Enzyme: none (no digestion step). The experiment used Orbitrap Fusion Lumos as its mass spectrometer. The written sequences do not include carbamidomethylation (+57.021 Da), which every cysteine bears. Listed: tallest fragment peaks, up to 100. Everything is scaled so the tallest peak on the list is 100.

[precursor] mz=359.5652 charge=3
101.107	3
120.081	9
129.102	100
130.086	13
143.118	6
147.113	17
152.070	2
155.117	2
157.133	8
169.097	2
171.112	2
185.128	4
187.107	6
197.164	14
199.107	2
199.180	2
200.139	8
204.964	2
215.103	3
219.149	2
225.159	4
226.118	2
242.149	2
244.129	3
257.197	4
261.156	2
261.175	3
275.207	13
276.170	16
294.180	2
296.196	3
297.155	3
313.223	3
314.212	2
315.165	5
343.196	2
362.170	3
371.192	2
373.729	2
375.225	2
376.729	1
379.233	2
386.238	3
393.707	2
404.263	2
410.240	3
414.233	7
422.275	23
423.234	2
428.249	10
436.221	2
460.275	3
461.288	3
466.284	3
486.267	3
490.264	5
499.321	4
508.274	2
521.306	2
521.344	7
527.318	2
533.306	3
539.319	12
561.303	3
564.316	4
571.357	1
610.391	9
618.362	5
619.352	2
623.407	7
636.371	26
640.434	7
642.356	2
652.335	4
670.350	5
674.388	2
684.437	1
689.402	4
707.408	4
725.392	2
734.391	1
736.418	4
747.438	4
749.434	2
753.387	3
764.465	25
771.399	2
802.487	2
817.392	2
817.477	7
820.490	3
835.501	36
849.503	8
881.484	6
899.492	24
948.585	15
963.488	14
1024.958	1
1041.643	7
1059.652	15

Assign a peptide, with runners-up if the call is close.
KIAKDVFKK
Est. probability: 0.99

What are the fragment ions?
y1 +K (147.113); y2 +K (275.207); y3 +F (422.275); y4 +V (521.344); y4++ (261.175); y5 +D (636.371); y6 +K (764.465); y7 +A (835.501); y8 +I (948.585); b3 +KIA (313.223); b7 (802.487); y1-H2O (129.102); y1-NH3 (130.086); y2-H2O (257.197); y3-H2O (404.263); y5-H2O (618.362); y6-NH3 (747.438); y6-H2O++ (373.729); y8-NH3++ (466.284); b2-NH3 (225.159); b3-NH3 (296.196); b5-NH3 (539.319); a1 (101.107); internal AKD (315.165); internal KDV (343.196); internal DVF (362.170); internal AKDV (414.233); internal IAKD (428.249); internal KDVF (490.264); imm F (120.081)

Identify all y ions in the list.
y1, y2, y3, y4, y5, y6, y7 and y8.

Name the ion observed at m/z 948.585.
The peak at m/z 948.585 is assigned to y8, which represents the last 8 residues (IAKDVFKK), charge 1+.